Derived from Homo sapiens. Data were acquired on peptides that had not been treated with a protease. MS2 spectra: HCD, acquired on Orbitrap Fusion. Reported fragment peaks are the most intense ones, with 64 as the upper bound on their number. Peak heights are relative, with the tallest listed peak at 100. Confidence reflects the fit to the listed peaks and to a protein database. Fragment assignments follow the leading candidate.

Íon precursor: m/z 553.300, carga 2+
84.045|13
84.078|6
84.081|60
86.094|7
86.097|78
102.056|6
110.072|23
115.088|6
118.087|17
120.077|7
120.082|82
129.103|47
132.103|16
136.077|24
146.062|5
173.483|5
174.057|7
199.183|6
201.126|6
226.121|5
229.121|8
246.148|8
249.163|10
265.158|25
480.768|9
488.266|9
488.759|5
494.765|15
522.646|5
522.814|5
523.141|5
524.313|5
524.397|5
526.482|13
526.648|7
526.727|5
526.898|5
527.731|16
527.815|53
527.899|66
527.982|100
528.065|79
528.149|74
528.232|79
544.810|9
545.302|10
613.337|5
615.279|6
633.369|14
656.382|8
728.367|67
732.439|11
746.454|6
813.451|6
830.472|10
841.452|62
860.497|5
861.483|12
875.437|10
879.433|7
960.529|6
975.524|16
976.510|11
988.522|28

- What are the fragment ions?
  imm(L/I) (86.097), y1 (118.087), imm(F) (120.082), a2 (199.183), y2 (265.158), b8(2+) (494.765), b5 (613.337), b6 (728.367), a7 (813.451), b7 (841.452), y7 (879.433), a8 (960.529), b8 (988.522)

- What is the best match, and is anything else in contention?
  ILDRDDIFV [99%]

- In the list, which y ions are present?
  y1, y2 and y7.

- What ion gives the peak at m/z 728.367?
  The ion observed at m/z 728.367 is b6. It represents the first 6 residues (ILDRDD), charge 1+.

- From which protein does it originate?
  Ubiquitin carboxyl-terminal hydrolase 11 (USP11, P51784), residues 563 to 571.

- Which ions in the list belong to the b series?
  b5, b6, b7 and b8.